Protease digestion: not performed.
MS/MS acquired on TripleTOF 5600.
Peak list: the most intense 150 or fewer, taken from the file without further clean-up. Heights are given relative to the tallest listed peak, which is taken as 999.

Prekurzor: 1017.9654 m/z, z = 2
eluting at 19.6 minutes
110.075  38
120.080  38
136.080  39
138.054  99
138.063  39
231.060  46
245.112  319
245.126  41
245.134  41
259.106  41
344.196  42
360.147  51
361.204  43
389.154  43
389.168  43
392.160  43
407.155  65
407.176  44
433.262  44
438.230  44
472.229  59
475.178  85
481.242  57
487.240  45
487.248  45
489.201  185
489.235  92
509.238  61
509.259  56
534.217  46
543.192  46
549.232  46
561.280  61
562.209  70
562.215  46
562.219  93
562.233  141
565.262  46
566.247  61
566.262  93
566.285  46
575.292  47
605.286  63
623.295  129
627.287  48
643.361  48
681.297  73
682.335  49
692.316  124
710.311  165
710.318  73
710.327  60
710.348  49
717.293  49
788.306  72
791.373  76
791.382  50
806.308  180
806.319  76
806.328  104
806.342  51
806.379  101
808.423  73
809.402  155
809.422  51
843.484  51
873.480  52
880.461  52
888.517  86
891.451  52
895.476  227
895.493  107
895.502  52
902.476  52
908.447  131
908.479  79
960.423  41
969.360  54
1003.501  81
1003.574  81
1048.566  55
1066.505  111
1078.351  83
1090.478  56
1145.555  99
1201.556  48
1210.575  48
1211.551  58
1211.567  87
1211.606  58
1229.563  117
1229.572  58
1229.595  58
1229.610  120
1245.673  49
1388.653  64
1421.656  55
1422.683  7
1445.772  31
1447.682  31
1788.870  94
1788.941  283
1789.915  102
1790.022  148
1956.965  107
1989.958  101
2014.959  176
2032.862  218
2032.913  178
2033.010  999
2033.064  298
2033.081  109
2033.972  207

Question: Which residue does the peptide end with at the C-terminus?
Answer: Glutamate, E.

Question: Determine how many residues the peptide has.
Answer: A total of 20 residues.

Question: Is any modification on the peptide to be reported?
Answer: No modifications to list.

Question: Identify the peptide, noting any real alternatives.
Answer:
1) SGNLHGGSVVASYPFDDSPE	99%

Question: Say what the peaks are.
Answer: 245.112 = y2 | 809.402 = b9 | 908.447 = b10 | 623.295 = b7 | 692.316 = b8-H2O | 1066.505 = b12 | 566.262 = b6 | 1211.567 = b13-H2O | 806.319 = y7 | 710.318 = b8 | 788.306 = y7-H2O | 562.209 = y5 | 605.286 = b7-H2O | 509.238 = b5 | 1229.595 = b13 | 481.242 = b11-H2O²⁺ | 969.360 = y8 | 891.451 = b10-NH3 | 880.461 = a10 | 791.382 = b9-H2O | 549.232 = b6-NH3 | 259.106 = b3 | 120.080 = immonium F

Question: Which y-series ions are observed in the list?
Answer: y2, y5, y7 and y8.

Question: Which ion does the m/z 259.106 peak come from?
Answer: The signal at m/z 259.106 is annotated b3: the first 3 residues (SGN), charge 1+.

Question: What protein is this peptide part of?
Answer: Carboxypeptidase D (CPD, O75976), residues 253 to 272.